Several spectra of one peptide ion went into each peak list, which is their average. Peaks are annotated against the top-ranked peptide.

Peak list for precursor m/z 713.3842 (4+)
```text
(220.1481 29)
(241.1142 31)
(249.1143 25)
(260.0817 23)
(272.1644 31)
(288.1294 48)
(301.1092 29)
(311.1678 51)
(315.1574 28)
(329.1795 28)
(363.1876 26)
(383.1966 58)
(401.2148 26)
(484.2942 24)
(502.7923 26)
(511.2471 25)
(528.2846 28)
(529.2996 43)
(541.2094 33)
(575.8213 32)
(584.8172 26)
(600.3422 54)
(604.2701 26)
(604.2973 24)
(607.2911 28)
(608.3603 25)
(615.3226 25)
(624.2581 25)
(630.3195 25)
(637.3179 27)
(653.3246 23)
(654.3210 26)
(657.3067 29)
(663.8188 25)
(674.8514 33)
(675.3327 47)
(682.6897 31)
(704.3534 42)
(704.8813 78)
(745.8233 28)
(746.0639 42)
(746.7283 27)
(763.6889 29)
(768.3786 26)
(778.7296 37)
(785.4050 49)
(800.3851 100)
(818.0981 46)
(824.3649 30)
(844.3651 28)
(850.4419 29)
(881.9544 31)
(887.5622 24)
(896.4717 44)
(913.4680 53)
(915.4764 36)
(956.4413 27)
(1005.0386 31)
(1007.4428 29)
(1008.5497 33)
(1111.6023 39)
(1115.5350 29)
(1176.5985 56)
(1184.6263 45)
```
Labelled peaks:
| m/z | ion |
|---|---|
| 272.1644 | y2 |
| 529.2996 | y4 |
| 600.3422 | y5 |
| 1005.0386 | y18++ |
| 746.0639 | y20+++ |
| 288.1294 | b2 |
| 401.2148 | b3 |
| 615.3226 | b5 |
| 956.4413 | b8 |
| 383.1966 | b3-H2O |
Proposed peptide: TWLVDINNETLKPLAWDGLAAEKPR
Probability correct: 90%
PTMs: none; Molecular formula: C130H204N34O38; Calculated monoisotopic mass: 2849.5076 Da; Intensity explained: 17%; Backbone bonds with an ion: 8 of 24; Order not fixed by the main ion series: T1-W2, V4-D5, I6-N7, E9-A20, E22-K23, P24-R25

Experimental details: This one is from Zea mays. Peptides were fragmented with CID.